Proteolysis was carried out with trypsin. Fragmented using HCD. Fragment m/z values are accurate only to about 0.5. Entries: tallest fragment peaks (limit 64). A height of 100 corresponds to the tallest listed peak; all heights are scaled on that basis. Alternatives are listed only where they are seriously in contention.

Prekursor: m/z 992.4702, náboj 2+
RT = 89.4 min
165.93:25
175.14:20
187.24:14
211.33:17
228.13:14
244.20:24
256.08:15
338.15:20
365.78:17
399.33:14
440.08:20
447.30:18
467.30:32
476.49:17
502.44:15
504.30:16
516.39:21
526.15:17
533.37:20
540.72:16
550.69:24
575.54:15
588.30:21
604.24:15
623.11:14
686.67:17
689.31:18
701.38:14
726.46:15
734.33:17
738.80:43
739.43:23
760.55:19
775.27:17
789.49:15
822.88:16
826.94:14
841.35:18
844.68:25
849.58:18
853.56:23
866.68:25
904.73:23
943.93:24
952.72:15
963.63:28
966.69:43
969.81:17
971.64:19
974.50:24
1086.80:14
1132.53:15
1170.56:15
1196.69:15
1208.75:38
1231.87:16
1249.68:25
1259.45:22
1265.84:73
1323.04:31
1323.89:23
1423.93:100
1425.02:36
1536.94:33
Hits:
1. GM(+15.99)NELTGGELLDYATVER (confidence 99%)
Theoretical neutral mass: 1982.9255 Da | Precursor mass error: +0.2 ppm | Intensity explained: 37% | Measured neutral mass: 1982.926 Da
Explained peaks: b2-H2O = 187.24 | y4 = 504.30 | a5 = 533.37 | y9++ = 540.72 | y5 = 575.54 | b7-H2O = 701.38 | y6 = 738.80 | y7 = 853.56 | y8 = 966.69 | y10 = 1208.75 | y11 = 1265.84 | y12 = 1323.04 | y12 iso1 = 1323.89 | y13 = 1423.93 | y13 iso1 = 1425.02 | y14 = 1536.94